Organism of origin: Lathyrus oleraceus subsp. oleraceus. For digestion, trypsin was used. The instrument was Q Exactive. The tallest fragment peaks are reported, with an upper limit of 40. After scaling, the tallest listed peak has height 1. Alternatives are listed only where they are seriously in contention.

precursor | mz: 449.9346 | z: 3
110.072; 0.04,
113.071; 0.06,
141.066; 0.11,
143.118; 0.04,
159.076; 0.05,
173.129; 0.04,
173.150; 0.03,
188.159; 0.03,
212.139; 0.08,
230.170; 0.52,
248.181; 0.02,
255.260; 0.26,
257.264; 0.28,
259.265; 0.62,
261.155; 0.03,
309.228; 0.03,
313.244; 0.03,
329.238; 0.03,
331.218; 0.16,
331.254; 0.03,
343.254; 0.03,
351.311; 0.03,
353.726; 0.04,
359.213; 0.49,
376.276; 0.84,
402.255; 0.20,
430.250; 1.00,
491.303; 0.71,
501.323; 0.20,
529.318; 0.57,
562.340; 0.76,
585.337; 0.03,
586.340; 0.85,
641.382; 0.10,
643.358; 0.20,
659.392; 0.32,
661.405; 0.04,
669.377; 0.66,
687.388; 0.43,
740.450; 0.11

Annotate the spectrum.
{"376.276": "y1 +K(+229.16)", "491.303": "y2 +D", "562.340": "y3 +A", "661.405": "y4 +V", "359.213": "b1 +(+229.16)-E", "430.250": "b2 +A", "529.318": "b3 +V", "586.340": "b4 +G", "687.388": "b5 +T", "669.377": "b5-18", "331.218": "a1", "402.255": "a2", "501.323": "a3", "659.392": "a5", "141.066": "int GT-18", "159.076": "int GT", "230.170": "cleaved tag"}

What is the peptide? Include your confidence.
(+229.16)-EAVGTVADK(+229.16)
P(correct): 99%

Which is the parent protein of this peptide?
Uncharacterized protein (KIW84_015425, A0A9D5BQR4, Pisum sativum), residues 238 to 246 (not unique: other genes encoding it, 1).